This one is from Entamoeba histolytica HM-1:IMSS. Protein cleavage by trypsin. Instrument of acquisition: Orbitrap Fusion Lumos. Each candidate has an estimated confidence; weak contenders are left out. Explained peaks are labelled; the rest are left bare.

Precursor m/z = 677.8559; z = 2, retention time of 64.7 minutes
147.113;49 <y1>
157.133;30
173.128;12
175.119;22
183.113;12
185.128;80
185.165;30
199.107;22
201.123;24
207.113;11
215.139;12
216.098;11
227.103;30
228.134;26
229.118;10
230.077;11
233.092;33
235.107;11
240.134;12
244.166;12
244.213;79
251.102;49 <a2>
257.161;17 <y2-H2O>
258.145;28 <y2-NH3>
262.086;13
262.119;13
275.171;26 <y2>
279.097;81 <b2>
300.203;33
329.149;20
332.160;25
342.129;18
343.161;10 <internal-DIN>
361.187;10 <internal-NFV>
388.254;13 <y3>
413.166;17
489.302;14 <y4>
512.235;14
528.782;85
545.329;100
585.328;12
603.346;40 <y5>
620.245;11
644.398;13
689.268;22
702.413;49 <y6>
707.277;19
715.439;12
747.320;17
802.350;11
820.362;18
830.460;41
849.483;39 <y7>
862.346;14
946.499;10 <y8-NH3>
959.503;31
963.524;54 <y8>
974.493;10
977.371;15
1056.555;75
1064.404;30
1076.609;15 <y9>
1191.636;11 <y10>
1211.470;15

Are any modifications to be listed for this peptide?
No, none to report.

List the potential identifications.
YDINFVNTIQK
Confidence in the match: confident, 99%
Further peaks fit a co-eluting peptide: LALPEDAVPSTLK (2+, m/z 677.39): 185.13: b2, 545.33: y5, 644.40: y6, 715.44: y7, 830.46: y8, 959.50: y9, 1056.56: y10